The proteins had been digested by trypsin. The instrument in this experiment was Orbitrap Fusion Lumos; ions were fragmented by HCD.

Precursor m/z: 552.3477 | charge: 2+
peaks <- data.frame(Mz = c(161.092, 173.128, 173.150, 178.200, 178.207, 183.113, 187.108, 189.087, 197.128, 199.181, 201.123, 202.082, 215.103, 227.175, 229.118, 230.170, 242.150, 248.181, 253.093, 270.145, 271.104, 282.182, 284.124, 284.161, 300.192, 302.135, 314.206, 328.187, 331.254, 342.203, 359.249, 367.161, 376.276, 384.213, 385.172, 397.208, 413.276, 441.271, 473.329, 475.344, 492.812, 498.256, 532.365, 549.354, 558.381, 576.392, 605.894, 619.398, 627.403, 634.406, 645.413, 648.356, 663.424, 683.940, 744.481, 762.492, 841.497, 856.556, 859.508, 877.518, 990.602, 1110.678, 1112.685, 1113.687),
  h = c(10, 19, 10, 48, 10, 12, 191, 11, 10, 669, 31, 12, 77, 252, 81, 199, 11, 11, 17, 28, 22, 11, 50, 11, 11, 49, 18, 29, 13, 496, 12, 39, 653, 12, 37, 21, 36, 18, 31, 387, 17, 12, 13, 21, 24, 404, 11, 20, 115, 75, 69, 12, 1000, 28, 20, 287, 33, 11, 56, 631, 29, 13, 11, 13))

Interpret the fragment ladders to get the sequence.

Converting the precursor at m/z 552.3477 (2+) to neutral mass gives 1102.681 Da.

From the C-terminus, the y series, with water plus one proton (19.018) as its origin:
y1 376.276: +357.258 = K(+229.16)
y2 475.344: +99.068 = V
y3 576.392: +101.048 = T
y4 663.424: +87.032 = S
y5 762.492: +99.068 = V
y6 877.518: +115.026 = D
y7 990.602: +113.084 = L/I
MH+ exceeds the last y ion by 113.09, corresponding to L/I

b series, reading in from the N-terminus, initial value a proton (1.007):
b2 227.175: +226.168 = a mass that would fit L/I + L/I
b3 342.203: +115.028 = D
b4 441.271: +99.068 = V

Matched peptide: IIDVSTVK[TMT6plex]. Calculated mass: 1102.680 Da. Telling L from I takes more than these masses.

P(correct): 0.99
Peaks accounted for: 161.092: int. ST-CO, 173.128: int. TV-CO, 183.113: int. TV-H2O, 187.108: int. VS, 189.087: int. ST, 199.181: a2, 201.123: int. TV, 215.103: int. DV, 227.175: b2, 229.118: int. ID, 230.170: intact tag, 284.124: int. DVS-H2O, 302.135: int. DVS, 314.206: a3, 328.187: int. IDV, 342.203: b3, 359.249: y1-NH3, 376.276: y1, 413.276: a4, 441.271: b4, 475.344: y2, 558.381: y3-H2O, 576.392: y3, 645.413: y4-H2O, 663.424: y4, 744.481: y5-H2O, 762.492: y5, 859.508: y6-H2O, 877.518: y6, 990.602: y7